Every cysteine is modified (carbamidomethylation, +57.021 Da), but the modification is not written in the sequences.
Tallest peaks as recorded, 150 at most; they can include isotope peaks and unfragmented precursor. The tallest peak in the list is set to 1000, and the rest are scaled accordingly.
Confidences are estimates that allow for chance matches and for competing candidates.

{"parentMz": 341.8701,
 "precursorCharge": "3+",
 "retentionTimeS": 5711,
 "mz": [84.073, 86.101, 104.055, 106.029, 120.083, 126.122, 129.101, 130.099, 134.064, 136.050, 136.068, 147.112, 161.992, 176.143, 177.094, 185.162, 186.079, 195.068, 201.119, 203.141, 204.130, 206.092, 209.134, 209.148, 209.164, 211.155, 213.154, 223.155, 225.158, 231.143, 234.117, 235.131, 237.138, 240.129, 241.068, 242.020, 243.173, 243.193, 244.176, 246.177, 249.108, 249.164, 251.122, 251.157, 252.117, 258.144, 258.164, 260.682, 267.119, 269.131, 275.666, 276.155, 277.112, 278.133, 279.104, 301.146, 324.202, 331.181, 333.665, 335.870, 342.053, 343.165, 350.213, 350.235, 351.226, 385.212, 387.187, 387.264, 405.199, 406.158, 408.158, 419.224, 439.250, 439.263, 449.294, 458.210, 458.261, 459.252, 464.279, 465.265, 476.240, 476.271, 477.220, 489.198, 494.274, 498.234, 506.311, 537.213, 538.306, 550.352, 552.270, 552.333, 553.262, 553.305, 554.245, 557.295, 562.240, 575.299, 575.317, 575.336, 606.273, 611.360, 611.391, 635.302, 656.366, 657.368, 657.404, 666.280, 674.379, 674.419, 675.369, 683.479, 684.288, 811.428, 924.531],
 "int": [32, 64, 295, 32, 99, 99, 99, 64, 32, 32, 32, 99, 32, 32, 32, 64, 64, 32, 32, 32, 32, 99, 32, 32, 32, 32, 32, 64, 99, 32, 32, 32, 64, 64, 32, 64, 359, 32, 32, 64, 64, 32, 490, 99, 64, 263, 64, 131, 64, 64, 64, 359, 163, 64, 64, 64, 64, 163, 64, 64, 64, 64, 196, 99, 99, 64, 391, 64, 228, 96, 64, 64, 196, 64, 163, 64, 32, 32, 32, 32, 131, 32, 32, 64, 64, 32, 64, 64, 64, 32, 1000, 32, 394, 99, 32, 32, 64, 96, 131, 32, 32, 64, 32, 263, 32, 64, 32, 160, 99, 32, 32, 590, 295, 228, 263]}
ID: VIHVVGTNGK
Conf.: firm, 99%
Next best: n/a
Chemical formula: C45H78N14O13 | Precursor mass error: +1.2 ppm | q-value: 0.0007 | Precursor neutral mass: 1022.588 Da | Residues the ladder does not order: T7-N8
Peak annotations: 924.531 [y9], 811.428 [y8], 350.213 [b3], 439.250 [b9^2+], 449.294 [b4], 476.240 [y5], 575.317 [y6], 129.101 [y1-H2O], 147.112 [y1], 674.379 [y7], 185.162 [a2], 301.146 [y3-NH3], 335.870 [precursor-H2O^3+], 419.224 [y4], 657.368 [y7-NH3], 204.130 [y2], 213.154 [b2], 557.295 [y6-H2O], 656.366 [y7-H2O]

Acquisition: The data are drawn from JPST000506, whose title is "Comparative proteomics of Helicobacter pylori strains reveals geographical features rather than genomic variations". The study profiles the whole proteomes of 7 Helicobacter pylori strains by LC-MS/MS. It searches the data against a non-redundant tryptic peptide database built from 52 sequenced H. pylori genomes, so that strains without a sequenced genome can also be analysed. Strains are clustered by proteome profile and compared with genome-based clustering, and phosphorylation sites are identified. Sample details: organism: Helicobacter pylori. Proteins were subjected to digestion with trypsin.